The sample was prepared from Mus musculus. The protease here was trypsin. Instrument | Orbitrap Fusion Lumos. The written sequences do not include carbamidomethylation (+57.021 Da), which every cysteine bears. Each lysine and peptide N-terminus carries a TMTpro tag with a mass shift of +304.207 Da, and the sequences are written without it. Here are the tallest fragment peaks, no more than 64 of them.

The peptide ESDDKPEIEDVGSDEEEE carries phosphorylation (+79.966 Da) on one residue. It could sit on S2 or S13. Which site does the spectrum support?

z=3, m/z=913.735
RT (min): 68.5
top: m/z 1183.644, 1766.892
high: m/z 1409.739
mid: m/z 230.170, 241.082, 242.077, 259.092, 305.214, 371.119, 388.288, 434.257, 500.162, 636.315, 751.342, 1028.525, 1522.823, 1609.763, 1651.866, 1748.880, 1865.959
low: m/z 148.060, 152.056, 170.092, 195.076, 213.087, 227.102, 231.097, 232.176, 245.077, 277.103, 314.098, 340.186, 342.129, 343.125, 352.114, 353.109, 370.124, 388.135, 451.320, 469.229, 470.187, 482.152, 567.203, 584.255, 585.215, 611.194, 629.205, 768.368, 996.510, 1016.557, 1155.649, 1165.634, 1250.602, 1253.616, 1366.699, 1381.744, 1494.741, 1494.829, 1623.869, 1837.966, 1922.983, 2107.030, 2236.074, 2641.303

Checked against b5 at 1183.644, b7 at 1409.739 and b10 at 1766.892: S13 fits, no fit for S2. The peptide is ESDDKPEIEDVGS[Phospho]DEEEE, with the modification on S13.

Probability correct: 99%
Labelled peaks: 148.060 -> y1, 227.102 -> int(PE), 245.077 -> int(ED), 259.092 -> y2-H2O, 277.103 -> y2, 305.214 -> whole tag, 340.186 -> int(PEI), 388.135 -> y3-H2O, 434.257 -> b1, 469.229 -> int(PEIE), 584.255 -> int(PEIED), 636.315 -> b3, 751.342 -> b4, 996.510 -> b13-H3PO4++, 1155.649 -> a5, 1165.634 -> b5-H2O, 1183.644 -> b5, 1381.744 -> a7, 1409.739 -> b7, 1494.829 -> a8, 1522.823 -> b8, 1623.869 -> a9, 1651.866 -> b9, 1748.880 -> b10-H2O, 1766.892 -> b10, 1837.966 -> a11, 1865.959 -> b11, 1922.983 -> b12, 2107.030 -> b14-H3PO4, 2236.074 -> b15-H3PO4